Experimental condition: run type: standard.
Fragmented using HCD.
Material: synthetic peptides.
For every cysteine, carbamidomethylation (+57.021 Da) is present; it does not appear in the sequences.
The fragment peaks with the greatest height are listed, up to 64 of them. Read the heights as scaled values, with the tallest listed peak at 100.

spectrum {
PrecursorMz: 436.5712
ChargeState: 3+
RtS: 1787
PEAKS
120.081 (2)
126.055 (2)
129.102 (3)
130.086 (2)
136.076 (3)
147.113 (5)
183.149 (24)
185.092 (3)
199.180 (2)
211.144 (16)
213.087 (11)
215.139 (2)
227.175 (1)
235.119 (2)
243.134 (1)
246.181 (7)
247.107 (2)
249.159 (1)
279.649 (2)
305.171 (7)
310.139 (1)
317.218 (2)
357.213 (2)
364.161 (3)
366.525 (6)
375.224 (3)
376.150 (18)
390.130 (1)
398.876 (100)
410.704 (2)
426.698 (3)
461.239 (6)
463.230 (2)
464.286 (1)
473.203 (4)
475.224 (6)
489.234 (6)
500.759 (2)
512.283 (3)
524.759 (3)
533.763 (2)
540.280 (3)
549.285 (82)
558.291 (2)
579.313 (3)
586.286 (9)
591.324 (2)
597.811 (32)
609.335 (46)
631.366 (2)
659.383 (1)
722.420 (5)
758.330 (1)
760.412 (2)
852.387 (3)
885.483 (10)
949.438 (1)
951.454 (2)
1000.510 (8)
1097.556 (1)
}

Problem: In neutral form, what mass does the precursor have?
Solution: 1306.692 Da. Working: subtract the proton mass 1.00728 from the m/z, then multiply by 3.

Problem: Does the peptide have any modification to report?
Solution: No, none to report.

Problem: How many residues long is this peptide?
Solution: Residue count: 11.

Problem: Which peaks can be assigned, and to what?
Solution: 147.113 y1; 246.181 y2; 375.224 y3; 512.283 y4; 609.335 y5; 305.171 y5++; 722.420 y6; 885.483 y7; 1000.510 y8; 500.759 y8++; 1097.556 y9; 549.285 y9++; 366.525 y9+++; 597.811 y10++; 398.876 y10+++; 211.144 b2; 586.286 b5; 129.102 y1-H2O; 130.086 y1-NH3; 357.213 y3-H2O; 591.324 y5-H2O; 540.280 y9-H2O++; 183.149 a2; 558.291 a5; 185.092 int PD-CO; 213.087 int PD; 235.119 int PH; 310.139 int PPD; 364.161 int PHE; 376.150 int PDY; 463.230 int PHEV; 473.203 int PPDY; 489.234 int PDYI; 136.076 imm(Y)

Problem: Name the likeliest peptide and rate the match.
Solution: LPPDYIPHEVK
Certainty: firm
Close rivals: none close